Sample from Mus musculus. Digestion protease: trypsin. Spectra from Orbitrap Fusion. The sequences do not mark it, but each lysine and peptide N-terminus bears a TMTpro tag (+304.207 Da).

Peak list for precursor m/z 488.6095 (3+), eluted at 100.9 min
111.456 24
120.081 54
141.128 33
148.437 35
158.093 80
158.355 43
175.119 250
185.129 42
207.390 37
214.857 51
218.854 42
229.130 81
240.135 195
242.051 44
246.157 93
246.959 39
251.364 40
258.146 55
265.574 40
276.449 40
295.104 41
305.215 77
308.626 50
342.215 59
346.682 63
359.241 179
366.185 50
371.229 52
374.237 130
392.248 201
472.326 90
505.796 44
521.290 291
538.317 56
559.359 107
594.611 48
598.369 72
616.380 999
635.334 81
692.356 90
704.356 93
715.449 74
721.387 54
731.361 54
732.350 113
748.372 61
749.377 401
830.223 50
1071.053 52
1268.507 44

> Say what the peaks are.
175.119: y1+ +R
246.157: y2+ +A
359.241: y3+ +L
472.326: y4+ +L
559.359: y5+ +S
616.380: y6+ +G
715.449: y7+ +V
392.248: b1+ +S
521.290: b2+ +E
635.334: b3+ +N
692.356: b4+ +G
749.377: b5+ +G
158.093: y1-NH3+
229.130: y2-NH3+
342.215: y3-NH3+
598.369: y6-H2O+
731.361: b5-H2O+
732.350: b5-NH3+
721.387: a5+
185.129: int(LA)
240.135: int(GSL-H2O)
258.146: int(GSL)
371.229: int(GSLL)
305.215: intact tag

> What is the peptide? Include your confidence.
#1 SENGGVGSLLAR: 0.99

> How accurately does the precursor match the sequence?
Expected m/z 488.6094; deviation +0.2 ppm.

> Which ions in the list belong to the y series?
y1, y2, y3, y4, y5, y6 and y7.

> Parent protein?
SH3-containing GRB2-like protein 3-interacting protein 1 (Sgip1, Q8VD37), residues 741 to 752.